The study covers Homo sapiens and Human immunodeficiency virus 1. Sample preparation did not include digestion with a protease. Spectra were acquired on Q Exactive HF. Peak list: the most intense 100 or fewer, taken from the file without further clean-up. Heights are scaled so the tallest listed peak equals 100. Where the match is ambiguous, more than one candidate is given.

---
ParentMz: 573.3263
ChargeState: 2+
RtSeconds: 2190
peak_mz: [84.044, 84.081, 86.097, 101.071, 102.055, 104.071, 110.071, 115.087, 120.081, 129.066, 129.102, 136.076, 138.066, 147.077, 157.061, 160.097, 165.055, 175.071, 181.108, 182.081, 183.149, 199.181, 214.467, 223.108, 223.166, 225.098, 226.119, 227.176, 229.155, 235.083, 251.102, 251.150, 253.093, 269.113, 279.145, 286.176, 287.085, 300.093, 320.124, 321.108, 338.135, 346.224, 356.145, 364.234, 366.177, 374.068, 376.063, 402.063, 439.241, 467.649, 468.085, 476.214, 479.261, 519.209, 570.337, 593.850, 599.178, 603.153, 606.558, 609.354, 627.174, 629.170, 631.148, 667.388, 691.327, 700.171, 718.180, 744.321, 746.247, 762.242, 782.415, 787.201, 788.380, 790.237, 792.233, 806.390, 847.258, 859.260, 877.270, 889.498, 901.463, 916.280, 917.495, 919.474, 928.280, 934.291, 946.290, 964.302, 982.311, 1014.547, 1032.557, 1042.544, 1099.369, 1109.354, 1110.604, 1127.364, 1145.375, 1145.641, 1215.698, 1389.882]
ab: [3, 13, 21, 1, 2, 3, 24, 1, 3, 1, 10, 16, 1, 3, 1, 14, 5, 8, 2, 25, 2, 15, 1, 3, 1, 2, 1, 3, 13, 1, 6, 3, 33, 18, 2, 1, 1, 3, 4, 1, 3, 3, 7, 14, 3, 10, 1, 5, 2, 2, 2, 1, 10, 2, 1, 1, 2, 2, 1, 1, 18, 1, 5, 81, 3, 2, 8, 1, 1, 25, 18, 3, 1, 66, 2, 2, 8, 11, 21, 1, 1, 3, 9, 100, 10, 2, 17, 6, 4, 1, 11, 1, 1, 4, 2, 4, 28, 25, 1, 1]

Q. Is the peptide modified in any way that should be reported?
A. No, there is none to report.

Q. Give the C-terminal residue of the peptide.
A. Leucine or isoleucine, symbol L/I.

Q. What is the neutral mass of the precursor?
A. 1144.638 Da, from (m/z − 1.00728) × 2.

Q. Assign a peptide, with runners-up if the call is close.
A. IIHDPGRGAPL
Est. probability: 99%

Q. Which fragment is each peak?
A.
imm(L/I): 86.097
imm(H): 110.071
a2: 199.181
internal GAP: 226.119
b2: 227.176
y2: 229.155
b3-H2O: 346.224
b3: 364.234
internal IHD: 366.177
internal PGRGA: 439.241
b4: 479.261
y6: 570.337
y7: 667.388
y8: 782.415
a9: 889.498
y9-H2O: 901.463
b9: 917.495
y9: 919.474
b10: 1014.547
y10: 1032.557
precursor: 1145.641

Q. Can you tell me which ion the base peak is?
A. That peak, m/z 919.474, is y9: the last 9 residues (HDPGRGAPL), charge 1+.